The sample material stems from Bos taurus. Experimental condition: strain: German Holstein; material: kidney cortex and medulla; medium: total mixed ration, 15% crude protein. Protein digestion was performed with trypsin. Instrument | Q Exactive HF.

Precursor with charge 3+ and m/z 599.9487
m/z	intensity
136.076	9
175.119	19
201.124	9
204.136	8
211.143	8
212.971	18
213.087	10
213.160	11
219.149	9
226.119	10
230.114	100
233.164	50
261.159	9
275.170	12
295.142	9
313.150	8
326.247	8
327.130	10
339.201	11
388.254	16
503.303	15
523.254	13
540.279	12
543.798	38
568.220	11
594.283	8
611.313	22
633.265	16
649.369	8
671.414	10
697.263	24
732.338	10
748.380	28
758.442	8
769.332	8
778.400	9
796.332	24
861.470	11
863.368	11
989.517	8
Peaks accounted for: 175.12 y(1) +R | 568.22 y(4) +M[Oxidation]MD | 697.26 y(5) +E | 796.33 y(6) +V | 769.33 y(14)^2 | 261.16 b(2) +FI | 633.27 y(5)-CH4SO | 863.37 y(7)-CH4SO | 233.16 a(2) | 313.15 internal-PGSA | 540.28 internal-PGSALN
Suggested sequence: FIPGSALNAMVEM[Oxidation]MDR (confidence 0.45) / FIPGSALNAMVEMM[Oxidation]DR (confidence 0.45)
The peaks do not settle the modification site.
From protein: Isoleucine--tRNA ligase, mitochondrial (IARS2, G3MWG4) | Neutral mass: 1796.824 Da